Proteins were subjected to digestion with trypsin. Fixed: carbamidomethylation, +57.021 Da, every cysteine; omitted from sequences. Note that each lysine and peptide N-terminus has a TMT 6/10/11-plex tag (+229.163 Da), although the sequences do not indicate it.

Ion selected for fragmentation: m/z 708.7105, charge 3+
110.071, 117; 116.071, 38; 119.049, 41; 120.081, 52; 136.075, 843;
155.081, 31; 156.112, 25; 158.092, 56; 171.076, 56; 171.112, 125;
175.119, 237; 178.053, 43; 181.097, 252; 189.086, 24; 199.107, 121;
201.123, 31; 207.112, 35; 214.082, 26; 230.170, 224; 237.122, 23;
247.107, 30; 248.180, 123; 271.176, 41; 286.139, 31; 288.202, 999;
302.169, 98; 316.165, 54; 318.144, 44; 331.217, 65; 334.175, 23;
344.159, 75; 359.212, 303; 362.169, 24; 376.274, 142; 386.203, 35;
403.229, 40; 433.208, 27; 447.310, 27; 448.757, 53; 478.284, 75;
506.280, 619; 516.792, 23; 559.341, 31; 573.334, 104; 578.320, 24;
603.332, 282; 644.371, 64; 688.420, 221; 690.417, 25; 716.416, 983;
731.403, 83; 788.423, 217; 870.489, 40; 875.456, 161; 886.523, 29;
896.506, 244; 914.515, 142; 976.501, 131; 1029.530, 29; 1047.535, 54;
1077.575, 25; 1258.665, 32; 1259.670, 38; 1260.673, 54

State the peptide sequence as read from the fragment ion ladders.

Precursor: m/z 708.7105; charge: 3+; neutral mass: 2123.110 Da.

The y ions, taken from the C-terminus, build up from water plus a proton (19.018):
y1 175.119: +156.101 = R
y2 288.202: +113.083 = L/I
y3 403.229: +115.027 = D
y5 573.334: +170.105 = maybe A + V, or G + L/I; order not shown
y6 644.371: +71.037 = A
y7 731.403: +87.032 = S
y8 788.423: +57.020 = G
y9 875.456: +87.033 = S
y10 976.501: +101.045 = T
y11 1047.535: +71.034 = A
MH+ exceeds the last y ion by 1076.58, corresponding to a gap that this step does not resolve

b-ion series, N-terminus onward, starting at 1.007 (a proton):
b1 359.212: +358.205 = E with the terminal +229.16
b2 506.280: +147.068 = F
b3 603.332: +97.052 = P
b4 716.416: +113.084 = L/I
b6 914.515: +198.099 = maybe P + T; order not shown
b7 1077.575: +163.060 = Y

Putting the steps together: EFPL[gap 198.099]YATSGSA[gap 170.105]DLR. This is not a full sequence. Any L could be I.

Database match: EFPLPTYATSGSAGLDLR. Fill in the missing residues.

PT accounts for the 198.099 gap (calc. 198.100).
GL accounts for the 170.105 gap (calc. 170.106).
Total: 2123.110 Da calculated, 2123.110 Da from the precursor.

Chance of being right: 99%
Labelled peaks: y2 = 288.20, b4 = 716.42, Imm-Y = 136.08, b2 = 506.28, b1 = 359.21, b3 = 603.33, int PT-18 = 181.10, b6-18 = 896.51, y1 = 175.12, intact tag = 230.17, a4 = 688.42, y8 = 788.42, y9 = 875.46, b6 = 914.52, y10 = 976.50, int GL = 171.11, int PT = 199.11, y5 = 573.33, y7 = 731.40, a2 = 478.28, int PTY-18 = 344.16, a1 = 331.22, y6 = 644.37, y1-17 = 158.09, int TS-18 = 171.08, y11 = 1047.54, Imm-F = 120.08, y2-17 = 271.18, y3 = 403.23, y3-17 = 386.20, int GLD = 286.14, y11-18 = 1029.53, a6 = 886.52, int PTYA = 433.21, b7 = 1077.58, int PTY = 362.17, int TS = 189.09